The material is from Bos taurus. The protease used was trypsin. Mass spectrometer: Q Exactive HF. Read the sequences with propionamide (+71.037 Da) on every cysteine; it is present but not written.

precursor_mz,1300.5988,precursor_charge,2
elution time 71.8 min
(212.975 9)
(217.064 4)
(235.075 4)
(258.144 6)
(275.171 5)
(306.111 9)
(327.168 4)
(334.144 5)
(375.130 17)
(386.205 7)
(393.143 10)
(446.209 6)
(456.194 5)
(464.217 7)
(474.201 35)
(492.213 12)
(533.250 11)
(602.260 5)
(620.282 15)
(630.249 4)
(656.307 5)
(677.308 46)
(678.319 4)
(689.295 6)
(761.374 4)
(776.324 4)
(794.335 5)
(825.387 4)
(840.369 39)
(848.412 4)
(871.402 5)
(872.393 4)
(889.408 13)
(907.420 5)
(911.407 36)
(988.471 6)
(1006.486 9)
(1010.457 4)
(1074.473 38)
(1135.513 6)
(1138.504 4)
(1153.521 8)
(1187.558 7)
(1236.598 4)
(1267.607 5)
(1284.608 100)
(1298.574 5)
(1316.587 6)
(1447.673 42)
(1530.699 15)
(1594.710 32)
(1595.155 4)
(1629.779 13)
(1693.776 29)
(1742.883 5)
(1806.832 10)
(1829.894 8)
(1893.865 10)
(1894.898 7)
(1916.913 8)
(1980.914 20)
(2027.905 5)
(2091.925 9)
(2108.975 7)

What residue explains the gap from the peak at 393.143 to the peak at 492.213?
Subtraction gives 99.070, which matches the residue mass of valine (V) (99.068).

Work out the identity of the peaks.
275.171 y2, 533.250 y4, 677.308 y6, 840.369 y7, 911.407 y8, 1074.473 y9, 1187.558 y10, 1284.608 y11, 1447.673 y12, 1594.710 y13, 1693.776 y14, 2108.975 y18, 306.111 b3, 393.143 b4, 492.213 b5, 794.335 b8, 907.420 b9, 1006.486 b10, 1153.521 b11, 1316.587 b12, 1980.914 b18, 258.144 y2-NH3, 386.205 y3-H2O, 1530.699 y13-CH4SO, 1629.779 y14-CH4SO, 1829.894 y16-CH4SO, 1916.913 y17-CH4SO, 375.130 b4-H2O, 474.201 b5-H2O, 602.260 b6-H2O, 689.295 b7-H2O, 776.324 b8-H2O, 889.408 b9-H2O, 988.471 b10-H2O, 1135.513 b11-H2O, 1298.574 b12-H2O, 464.217 a5, 217.064 internal M[Oxidation]S-H2O, 235.075 internal M[Oxidation]S, 334.144 internal M[Oxidation]SV

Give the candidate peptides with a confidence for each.
SAM[Oxidation]SVQSSLVM[Oxidation]YPIYAYGSEEQK
ID confidence: 0.99

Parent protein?
Glutaryl-CoA dehydrogenase, mitochondrial (GCDH, Q2KHZ9), residues 139 to 161.

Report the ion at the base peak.
The ion y11 gives the peak at m/z 1284.608; it corresponds to the last 11 residues (PIYAYGSEEQK), charge 1+.